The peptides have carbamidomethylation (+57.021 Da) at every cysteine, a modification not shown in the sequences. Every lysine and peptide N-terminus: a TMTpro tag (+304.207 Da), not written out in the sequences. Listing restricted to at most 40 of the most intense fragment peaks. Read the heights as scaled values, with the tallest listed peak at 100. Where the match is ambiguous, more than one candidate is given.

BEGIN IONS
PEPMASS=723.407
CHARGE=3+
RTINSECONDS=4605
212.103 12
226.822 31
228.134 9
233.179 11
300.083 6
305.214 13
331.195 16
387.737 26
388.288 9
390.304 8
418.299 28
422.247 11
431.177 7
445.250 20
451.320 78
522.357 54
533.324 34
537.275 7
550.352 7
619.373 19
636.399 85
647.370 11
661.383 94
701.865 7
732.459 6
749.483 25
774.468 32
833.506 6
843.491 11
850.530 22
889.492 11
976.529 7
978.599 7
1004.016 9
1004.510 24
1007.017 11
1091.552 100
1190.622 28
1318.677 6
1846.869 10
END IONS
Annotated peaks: 451.320 = y1 +K; 522.357 = y2 +A; 636.399 = y3 +N; 749.483 = y4 +L; 850.530 = y5 +T; 418.299 = b1 +I; 533.324 = b2 +D; 661.383 = b3 +Q; 774.468 = b4 +L; 889.492 = b5 +S(fo); 976.529 = b6 +S; 1091.552 = b7 +D; 1190.622 = b8 +V; 1318.677 = b9 +Q; 619.373 = y3-NH3; 732.459 = y4-NH3; 833.506 = y5-NH3; 390.304 = a1; 228.134 = internal VQ; 431.177 = internal LS(fo)SD; 305.214 = tag ion
Shortlist:
  IDQLS(fo)SDVQTLNAK, high
  IDQLSS(fo)DVQTLNAK, very low
Chemical formula: C81[13C]14H160N20[15N]4O32
Calculated mass: 2167.1982 Da
Explained intensity: 73%
Neutral mass: 2167.199 Da

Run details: Protein cleavage by trypsin. Data were collected on Orbitrap Fusion Lumos.